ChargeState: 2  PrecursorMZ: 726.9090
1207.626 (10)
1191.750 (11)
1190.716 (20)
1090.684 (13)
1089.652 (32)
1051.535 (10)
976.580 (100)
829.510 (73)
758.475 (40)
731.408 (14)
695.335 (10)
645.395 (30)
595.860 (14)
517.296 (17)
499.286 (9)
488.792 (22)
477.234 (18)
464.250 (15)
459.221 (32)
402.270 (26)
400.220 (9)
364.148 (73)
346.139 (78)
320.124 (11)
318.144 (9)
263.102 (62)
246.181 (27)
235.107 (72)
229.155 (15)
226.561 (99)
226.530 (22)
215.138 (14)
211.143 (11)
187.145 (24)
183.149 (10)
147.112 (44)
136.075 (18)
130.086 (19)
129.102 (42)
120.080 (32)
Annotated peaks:
m/z 976.580: y(9)
m/z 346.139: b(3)-H2O
m/z 829.510: y(8)
m/z 364.148: b(3)
m/z 235.107: a(2)
m/z 263.102: b(2)
m/z 147.112: y(1)
m/z 129.102: y(1)-H2O
m/z 758.475: y(7)
m/z 120.080: Imm-F
m/z 1089.652: y(10)
m/z 459.221: b(4)-H2O
m/z 645.395: y(6)
m/z 246.181: y(2)
m/z 402.270: y(4)
m/z 187.145: int(TL-CO)
m/z 488.792: y(9)^2+
m/z 1190.716: y(11)
m/z 130.086: y(1)-NH3
m/z 477.234: b(4)
m/z 517.296: y(5)
m/z 229.155: y(2)-NH3
m/z 595.860: y(11)^2+
m/z 215.138: int(TL)
m/z 1051.535: b(9)
m/z 1207.626: b(11)
m/z 695.335: b(6)
m/z 499.286: y(5)-H2O
m/z 400.220: int(KDGV)
Ranking:
- DFTLFALKDGVVK: 99%
PTMs: none; Formula: C69H109N15O19; Calculated monoisotopic mass: 1451.8024 Da; Intensity explained: 81%; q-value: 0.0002; Organism: Fervidobacterium changbaicum

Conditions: Sample source (organism): Fervidobacterium changbaicum. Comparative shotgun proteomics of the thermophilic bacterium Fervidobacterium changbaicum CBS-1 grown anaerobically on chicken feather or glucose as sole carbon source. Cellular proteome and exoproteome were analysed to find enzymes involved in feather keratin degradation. Conditions of this sample: strain: CBS-1; genome: CP026721. Proteins were subjected to digestion with trypsin. Instrument used: Orbitrap Exploris 480.